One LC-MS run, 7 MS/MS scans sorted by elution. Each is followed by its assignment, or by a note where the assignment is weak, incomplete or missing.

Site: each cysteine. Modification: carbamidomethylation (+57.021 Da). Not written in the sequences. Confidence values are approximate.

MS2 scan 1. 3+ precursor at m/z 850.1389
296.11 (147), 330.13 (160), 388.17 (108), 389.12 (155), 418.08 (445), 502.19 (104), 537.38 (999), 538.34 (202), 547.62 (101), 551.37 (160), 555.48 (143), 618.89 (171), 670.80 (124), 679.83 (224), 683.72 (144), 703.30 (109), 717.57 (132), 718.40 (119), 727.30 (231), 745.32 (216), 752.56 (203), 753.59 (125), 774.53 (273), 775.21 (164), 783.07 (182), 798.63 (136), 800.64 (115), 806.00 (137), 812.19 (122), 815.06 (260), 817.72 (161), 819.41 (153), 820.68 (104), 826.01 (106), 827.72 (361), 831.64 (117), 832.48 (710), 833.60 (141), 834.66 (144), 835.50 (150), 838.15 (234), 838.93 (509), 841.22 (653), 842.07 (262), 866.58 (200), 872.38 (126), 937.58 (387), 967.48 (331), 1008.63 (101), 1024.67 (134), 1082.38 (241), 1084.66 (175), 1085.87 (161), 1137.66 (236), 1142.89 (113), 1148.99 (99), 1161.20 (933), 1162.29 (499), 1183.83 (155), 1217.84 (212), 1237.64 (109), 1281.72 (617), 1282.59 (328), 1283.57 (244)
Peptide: ILSADDEKIVVQVEAANSKPHKR at M+1
Chance of being right: 98%
PTMs: none
Theoretical neutral mass: 2546.3816 Da
Backbone bonds with an ion: 14 of 22
Residues whose order the peaks leave open: S3-A4, D6-K8, I9-V10, S18-K19, P20-R23
Ions assigned: 537.38 [y_4+], 752.56 [y_6+ +SK], 866.58 [y_7+ +N], 937.58 [y_8+ +A], 1008.63 [y_9+ +A], 1137.66 [y_10+ +E], 618.89 [y_11++ +V], 838.93 [y_15++], 1024.67 [y_18++ +DEK], 683.72 [y_18+++], 1082.38 [y_19++ +D], 1161.20 [y_21++ +SA], 1217.84 [y_22++ +L], 872.38 [b_8+], 1084.66 [b_10+ +IV], 1183.83 [b_11+ +V], 806.00 [b_15++], 841.22 [b_16++ +A], 832.48 [b_16-H2O++], 967.48 [y_17++ or b_9-H2O+], 538.34 [y_4+ iso1], 753.59 [y_6+ iso1]

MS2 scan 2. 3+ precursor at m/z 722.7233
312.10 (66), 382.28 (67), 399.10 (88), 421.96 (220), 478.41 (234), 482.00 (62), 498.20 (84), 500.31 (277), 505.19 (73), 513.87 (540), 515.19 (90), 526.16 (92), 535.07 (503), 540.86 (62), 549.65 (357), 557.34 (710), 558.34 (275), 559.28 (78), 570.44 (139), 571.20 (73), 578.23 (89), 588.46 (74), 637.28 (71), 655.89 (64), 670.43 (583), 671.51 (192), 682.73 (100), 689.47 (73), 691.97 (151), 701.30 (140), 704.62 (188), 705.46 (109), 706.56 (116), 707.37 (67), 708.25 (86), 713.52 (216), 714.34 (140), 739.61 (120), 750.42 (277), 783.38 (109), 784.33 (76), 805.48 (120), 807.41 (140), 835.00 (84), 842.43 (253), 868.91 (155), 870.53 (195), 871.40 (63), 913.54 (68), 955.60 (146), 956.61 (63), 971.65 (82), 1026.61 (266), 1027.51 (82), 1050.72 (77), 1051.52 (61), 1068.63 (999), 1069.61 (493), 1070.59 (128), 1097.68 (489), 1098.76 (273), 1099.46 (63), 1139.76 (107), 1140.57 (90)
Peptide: IRPEAM[+15.9949]AGLAAPTSILGTSHR at M+1
Chance of being right: 99%
PTMs: oxidation on M6
Theoretical neutral mass: 2164.1423 Da
Backbone bonds with an ion: 11 of 20
Residues whose order the peaks leave open: I1-G8, T18-S19, H20-R21
Ions assigned: 312.10 [y_2+ +HR], 500.31 [y_4+ +TS], 557.34 [y_5+ +G], 670.43 [y_6+ +L], 783.38 [y_7+ +I], 870.53 [y_8+ +S], 971.65 [y_9+ +T], 1068.63 [y_10+ +P], 535.07 [y_10++], 1139.76 [y_11+ +A], 570.44 [y_11++], 842.43 [b_8+], 421.96 [b_8++], 955.60 [b_9+ +L], 513.87 [b_10++ +A], 1097.68 [b_11+ +A], 549.65 [b_11++], 691.97 [b_14++ +PTS], 382.28 [y_3-NH3+], 1050.72 [y_10-H2O+], 739.61 [b_15-H2O++], 478.41 [b_9++ or b_4-H2O+], 1026.61 [b_10+ or y_20++], 558.34 [y_5+ iso1], 671.51 [y_6+ iso1], 871.40 [y_8+ iso1], 956.61 [b_9+ iso1], 1051.52 [y_10-H2O+ iso1], 1069.61 [y_10+ iso1], 1098.76 [b_11+ iso1], 1140.57 [y_11+ iso1]

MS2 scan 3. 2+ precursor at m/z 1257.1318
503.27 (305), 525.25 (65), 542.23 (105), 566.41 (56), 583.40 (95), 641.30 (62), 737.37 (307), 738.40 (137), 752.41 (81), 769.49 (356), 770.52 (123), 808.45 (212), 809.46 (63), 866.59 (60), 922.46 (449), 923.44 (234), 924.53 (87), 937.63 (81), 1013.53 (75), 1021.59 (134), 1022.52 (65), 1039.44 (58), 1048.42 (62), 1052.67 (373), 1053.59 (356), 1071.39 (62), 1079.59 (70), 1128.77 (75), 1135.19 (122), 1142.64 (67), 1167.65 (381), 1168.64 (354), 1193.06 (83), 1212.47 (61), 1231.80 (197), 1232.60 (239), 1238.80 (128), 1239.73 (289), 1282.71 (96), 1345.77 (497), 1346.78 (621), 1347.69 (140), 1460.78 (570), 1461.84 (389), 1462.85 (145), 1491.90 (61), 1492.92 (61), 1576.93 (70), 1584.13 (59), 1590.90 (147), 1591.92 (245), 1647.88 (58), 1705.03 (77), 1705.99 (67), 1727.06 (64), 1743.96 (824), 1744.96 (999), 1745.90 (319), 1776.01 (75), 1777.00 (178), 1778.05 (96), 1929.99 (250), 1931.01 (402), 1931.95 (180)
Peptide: KVQAGVWPADDNPLVN[+0.9840]APHPACR
Chance of being right: 40%
Not ruled out: KVQAGVWPADDN[+0.9840]PLVNAPHPACR 30%; KVQAGVWPADDNPLVNAPHPACR at M+1 20%
The 1 Da shift has two readings: isotope or deamidation.
Ions assigned (top candidate): 503.27 [y_4+], 737.37 [y_6+ +PH], 808.45 [y_7+ +A], 923.44 [y_8+ +N[+0.9840]], 1022.52 [y_9+ +V], 1232.60 [y_11+ +PL], 1346.78 [y_12+ +N], 1576.93 [y_14+ +DD], 1647.88 [y_15+ +A], 1744.96 [y_16+ +P], 1931.01 [y_17+ +W], 1079.59 [y_20++ +AGV], 1193.06 [y_22++ +VQ], 583.40 [b_6+], 769.49 [b_7+ +W], 866.59 [b_8+ +P], 937.63 [b_9+ +A], 1052.67 [b_10+ +D], 1167.65 [b_11+ +D], 641.30 [b_12++ +N], 1491.90 [b_14+ +PL], 1590.90 [b_15+ +V], 1777.00 [b_17+ +N[+0.9840]A], 566.41 [b_6-NH3+], 752.41 [b_7-NH3+], 738.40 [y_6+ iso1], 770.52 [b_7+ iso1], 809.46 [y_7+ iso1], 924.53 [y_8+ iso1], 1168.64 [b_11+ iso1], 1347.69 [y_12+ iso1], 1492.92 [b_14+ iso1], 1745.90 [y_16+ iso1], 1778.05 [b_17+ iso1], 1931.95 [y_17+ iso1]

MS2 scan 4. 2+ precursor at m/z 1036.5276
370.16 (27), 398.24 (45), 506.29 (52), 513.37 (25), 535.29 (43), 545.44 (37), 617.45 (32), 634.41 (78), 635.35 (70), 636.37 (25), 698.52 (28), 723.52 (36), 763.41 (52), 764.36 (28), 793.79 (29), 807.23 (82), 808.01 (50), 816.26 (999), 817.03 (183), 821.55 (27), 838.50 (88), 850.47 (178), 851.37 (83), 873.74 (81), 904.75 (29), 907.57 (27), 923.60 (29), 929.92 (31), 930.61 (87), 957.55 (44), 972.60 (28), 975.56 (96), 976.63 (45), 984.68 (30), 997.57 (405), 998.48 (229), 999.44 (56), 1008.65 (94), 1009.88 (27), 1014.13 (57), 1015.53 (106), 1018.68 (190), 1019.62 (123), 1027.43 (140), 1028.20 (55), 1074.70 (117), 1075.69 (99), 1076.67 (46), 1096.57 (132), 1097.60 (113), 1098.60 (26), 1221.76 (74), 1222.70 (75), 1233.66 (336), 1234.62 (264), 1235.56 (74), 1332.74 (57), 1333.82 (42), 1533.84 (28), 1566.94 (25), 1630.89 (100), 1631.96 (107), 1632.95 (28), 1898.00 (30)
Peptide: LVIDPSNVHVFSQETTER at M+1
Chance of being right: 95%
PTMs: none
Theoretical neutral mass: 2070.0382 Da
Backbone bonds with an ion: 12 of 17
Residues whose order the peaks leave open: L1-V2, S6-N7, T15-R18
Ions assigned: 506.29 [y_4+], 635.35 [y_5+ +E], 763.41 [y_6+ +Q], 850.47 [y_7+ +S], 997.57 [y_8+ +F], 1096.57 [y_9+ +V], 1233.66 [y_10+ +H], 1332.74 [y_11+ +V], 1533.84 [y_13+ +SN], 1630.89 [y_14+ +P], 816.26 [y_14++], 873.74 [y_15++ +D], 929.92 [y_16++ +I], 838.50 [b_8+], 975.56 [b_9+ +H], 1074.70 [b_10+ +V], 1221.76 [b_11+ +F], 807.23 [y_14-H2O++], 821.55 [b_8-NH3+], 957.55 [b_9-H2O+], 1027.43 [precursor-H2O++], 636.37 [y_5+ iso1], 764.36 [y_6+ iso1], 851.37 [y_7+ iso1], 976.63 [b_9+ iso1], 998.48 [y_8+ iso1], 1075.69 [b_10+ iso1], 1097.60 [y_9+ iso1], 1234.62 [y_10+ iso1], 1333.82 [y_11+ iso1], 1631.96 [y_14+ iso1]

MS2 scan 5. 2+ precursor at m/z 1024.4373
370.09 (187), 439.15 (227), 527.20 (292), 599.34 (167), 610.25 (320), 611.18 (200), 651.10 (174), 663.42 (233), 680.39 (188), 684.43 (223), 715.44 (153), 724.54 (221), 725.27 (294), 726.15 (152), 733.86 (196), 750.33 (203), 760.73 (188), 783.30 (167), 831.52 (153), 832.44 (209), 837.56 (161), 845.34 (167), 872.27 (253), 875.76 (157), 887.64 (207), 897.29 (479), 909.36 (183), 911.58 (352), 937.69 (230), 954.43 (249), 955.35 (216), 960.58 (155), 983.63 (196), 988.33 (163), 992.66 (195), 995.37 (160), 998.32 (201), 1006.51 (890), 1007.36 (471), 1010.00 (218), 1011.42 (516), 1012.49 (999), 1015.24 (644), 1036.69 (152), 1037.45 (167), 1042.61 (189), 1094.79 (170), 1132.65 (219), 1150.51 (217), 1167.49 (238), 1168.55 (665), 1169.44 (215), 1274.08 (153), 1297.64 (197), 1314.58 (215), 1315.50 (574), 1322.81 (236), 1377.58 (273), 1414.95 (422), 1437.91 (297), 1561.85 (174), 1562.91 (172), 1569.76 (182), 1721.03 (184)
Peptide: NVDGTFVM[+15.9949]GVNDGDYDN[+0.9840]AK
Chance of being right: 60%
Not ruled out: NVDGTFVM[+15.9949]GVN[+0.9840]DGDYDNAK 30%
Same sequence; the site is what is uncertain.
Ions assigned (top candidate): 783.30 [y_7+], 1012.49 [y_9+ +ND], 1168.55 [y_11+ +GV], 1315.50 [y_12+ +M[+15.9949]], 1414.95 [y_13+ +V], 1561.85 [y_14+ +F], 937.69 [b_9+], 1036.69 [b_10+ +V], 1322.81 [b_13+ +NDG], 1437.91 [b_14+ +D], 1297.64 [y_12-H2O+], 715.44 [b_7-H2O+], 1132.65 [b_11-H2O+], 1015.24 [precursor-H2O++], 1169.44 [y_11+ iso1], 1562.91 [y_14+ iso1]

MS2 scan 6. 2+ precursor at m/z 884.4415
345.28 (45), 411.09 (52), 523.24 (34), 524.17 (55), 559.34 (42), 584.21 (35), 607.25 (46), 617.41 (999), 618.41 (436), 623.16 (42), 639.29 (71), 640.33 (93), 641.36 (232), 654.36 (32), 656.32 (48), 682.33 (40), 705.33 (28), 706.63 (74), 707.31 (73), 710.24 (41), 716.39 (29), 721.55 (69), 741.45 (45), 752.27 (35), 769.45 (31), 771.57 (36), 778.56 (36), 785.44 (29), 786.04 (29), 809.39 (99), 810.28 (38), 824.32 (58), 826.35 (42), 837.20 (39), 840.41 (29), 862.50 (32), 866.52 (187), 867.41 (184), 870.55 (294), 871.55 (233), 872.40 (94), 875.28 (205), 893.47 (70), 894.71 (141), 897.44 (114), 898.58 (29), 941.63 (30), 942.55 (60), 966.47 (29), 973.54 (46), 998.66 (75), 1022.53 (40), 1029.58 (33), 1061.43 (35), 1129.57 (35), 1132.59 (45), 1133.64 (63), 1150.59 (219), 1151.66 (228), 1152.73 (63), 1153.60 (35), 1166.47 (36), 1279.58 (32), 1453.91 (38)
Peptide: QDAPEDLGAPGVPPFTR at M+1
Chance of being right: 90%
PTMs: none
Theoretical neutral mass: 1765.8635 Da
Backbone bonds with an ion: 6 of 16
Residues whose order the peaks leave open: Q1-D6, P10-G11, P13-R17
Ions assigned: 617.41 [y_5+], 716.39 [y_6+ +V], 870.55 [y_8+ +PG], 941.63 [y_9+ +A], 998.66 [y_10+ +G], 656.32 [b_6+], 769.45 [b_7+ +L], 826.35 [b_8+ +G], 897.44 [b_9+ +A], 1150.59 [b_12+ +PGV], 523.24 [b_5-H2O+], 524.17 [b_5-NH3+], 639.29 [b_6-NH3+], 809.39 [b_8-NH3+], 1132.59 [b_12-H2O+], 1133.64 [b_12-NH3+], 741.45 [a_7+], 966.47 [a_10+], 875.28 [precursor-H2O++], 618.41 [y_5+ iso1], 810.28 [b_8-NH3+ iso1], 898.58 [b_9+ iso1]

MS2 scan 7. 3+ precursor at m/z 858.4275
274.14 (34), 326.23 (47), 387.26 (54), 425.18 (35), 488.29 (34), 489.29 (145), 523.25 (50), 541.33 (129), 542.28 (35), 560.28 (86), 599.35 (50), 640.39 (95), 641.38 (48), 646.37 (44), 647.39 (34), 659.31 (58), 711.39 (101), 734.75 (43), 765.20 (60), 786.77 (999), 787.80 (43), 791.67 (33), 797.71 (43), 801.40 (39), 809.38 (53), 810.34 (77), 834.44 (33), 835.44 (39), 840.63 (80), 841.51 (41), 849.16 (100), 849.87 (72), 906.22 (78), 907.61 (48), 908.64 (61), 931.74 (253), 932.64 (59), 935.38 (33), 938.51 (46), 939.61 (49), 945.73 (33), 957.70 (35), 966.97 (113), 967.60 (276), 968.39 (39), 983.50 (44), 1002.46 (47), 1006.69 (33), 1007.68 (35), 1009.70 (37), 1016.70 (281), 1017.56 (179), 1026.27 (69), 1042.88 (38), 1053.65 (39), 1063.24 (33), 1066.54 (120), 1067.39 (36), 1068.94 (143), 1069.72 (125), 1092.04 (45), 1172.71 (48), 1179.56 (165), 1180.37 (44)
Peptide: SGAPEVVAPVYSHVEYDIVAGEQR at M+1
Chance of being right: 90%
PTMs: none
Theoretical neutral mass: 2571.2605 Da
Backbone bonds with an ion: 10 of 23
Residues whose order the peaks leave open: S1-A3, P4-E5, P9-V10, Y11-V14, E15-I18, G21-R24
Ions assigned: 489.29 [y_4+], 560.28 [y_5+ +A], 659.31 [y_6+ +V], 1179.56 [y_10+], 931.74 [y_16++], 966.97 [y_17++ +A], 1016.70 [y_18++ +V], 1066.54 [y_19++ +V], 786.77 [y_21+++ +PE], 541.33 [b_6+], 640.39 [b_7+ +V], 711.39 [b_8+ +A], 907.61 [b_10+ +PV], 523.25 [b_6-H2O+], 1180.37 [y_10+ iso1]

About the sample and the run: Taxon: Cutibacterium granulosum DSM 20700. Digestion of the proteins employed trypsin. Acquisition details: instrument Orbitrap Fusion Lumos, fragmentation CID. The fragment scans are low resolution (about ±0.5 m/z).